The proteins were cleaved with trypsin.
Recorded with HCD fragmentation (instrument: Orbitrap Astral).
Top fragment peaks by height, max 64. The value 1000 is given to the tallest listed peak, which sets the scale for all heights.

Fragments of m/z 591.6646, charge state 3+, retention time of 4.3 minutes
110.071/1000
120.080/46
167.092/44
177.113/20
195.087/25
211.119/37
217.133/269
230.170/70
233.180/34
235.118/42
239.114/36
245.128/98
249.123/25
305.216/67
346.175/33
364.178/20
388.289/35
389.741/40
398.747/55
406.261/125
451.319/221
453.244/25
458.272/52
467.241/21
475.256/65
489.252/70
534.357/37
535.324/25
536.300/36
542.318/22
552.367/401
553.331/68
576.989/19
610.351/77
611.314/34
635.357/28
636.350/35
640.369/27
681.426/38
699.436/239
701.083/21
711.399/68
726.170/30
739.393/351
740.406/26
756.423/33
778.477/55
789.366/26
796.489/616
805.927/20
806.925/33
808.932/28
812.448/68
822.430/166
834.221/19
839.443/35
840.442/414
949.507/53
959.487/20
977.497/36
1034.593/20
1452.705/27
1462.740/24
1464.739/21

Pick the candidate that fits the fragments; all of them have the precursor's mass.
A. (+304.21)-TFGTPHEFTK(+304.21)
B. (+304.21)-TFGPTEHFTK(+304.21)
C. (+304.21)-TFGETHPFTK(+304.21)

Pick C, (+304.21)-TFGETHPFTK(+304.21).

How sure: secure, 99%
Identified fragments: 110.071 immonium H | 120.080 immonium F | 211.119 int. TH-CO | 217.133 int. PF-CO | 235.118 int. HP | 239.114 int. TH | 245.128 int. PF | 249.123 int. FT | 305.216 tag ion | 346.175 int. PFT | 389.741 y_4-H2O++ | 398.747 y_4++ | 406.261 b_1 | 451.319 y_1 | 458.272 y_5-H2O++ | 489.252 b_6++ | 534.357 y_2-H2O | 535.324 b_2-H2O | 552.367 y_2 | 553.331 b_2 | 610.351 b_3 | 611.314 b_8++ | 681.426 y_3-H2O | 699.436 y_3 | 711.399 a_4 | 739.393 b_4 | 778.477 y_4-H2O | 796.489 y_4 | 812.448 a_5 | 822.430 b_5-H2O | 840.442 b_5 | 949.507 a_6 | 959.487 b_6-H2O | 977.497 b_6 | 1034.593 y_6